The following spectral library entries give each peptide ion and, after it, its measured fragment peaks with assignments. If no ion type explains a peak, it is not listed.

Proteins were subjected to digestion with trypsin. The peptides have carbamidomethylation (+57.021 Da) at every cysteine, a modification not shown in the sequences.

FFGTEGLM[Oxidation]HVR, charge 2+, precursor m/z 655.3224
110.072 55 imm. H
120.081 100 imm. F
175.120 17 y1+
267.149 54 a2+
274.187 9 y2+
295.143 15 b2+
352.163 12 b3+
664.390 17 y6-CH4SO+
728.384 12 y6+
951.496 12 y9-CH4SO+
1015.497 14 y9+
Confidence: confident, 99%